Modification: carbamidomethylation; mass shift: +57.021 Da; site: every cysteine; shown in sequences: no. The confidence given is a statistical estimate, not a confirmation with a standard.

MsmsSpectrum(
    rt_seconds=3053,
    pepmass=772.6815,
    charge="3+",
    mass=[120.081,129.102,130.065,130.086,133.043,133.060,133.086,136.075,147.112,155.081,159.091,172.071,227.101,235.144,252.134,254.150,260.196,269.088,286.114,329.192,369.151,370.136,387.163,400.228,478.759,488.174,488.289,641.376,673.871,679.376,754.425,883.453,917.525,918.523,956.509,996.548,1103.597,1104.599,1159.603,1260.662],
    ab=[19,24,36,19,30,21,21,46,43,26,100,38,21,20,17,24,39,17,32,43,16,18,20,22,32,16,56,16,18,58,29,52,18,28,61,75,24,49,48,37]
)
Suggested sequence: VYGGDGGSYSAWCPEELPMLK (60%)
Fragment ions: 129.102 y1-H2O; 130.086 y1-NH3; 133.043 immonium C(cam); 136.075 immonium Y; 147.112 y1; 159.091 immonium W; 235.144 a2; 260.196 y2; 478.759 y8++; 488.289 y4; 956.509 y8

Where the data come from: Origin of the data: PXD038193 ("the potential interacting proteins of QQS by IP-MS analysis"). Species: Arabidopsis thaliana. Peptides were generated by digestion with trypsin. Which instrument and fragmentation? LTQ and HCD.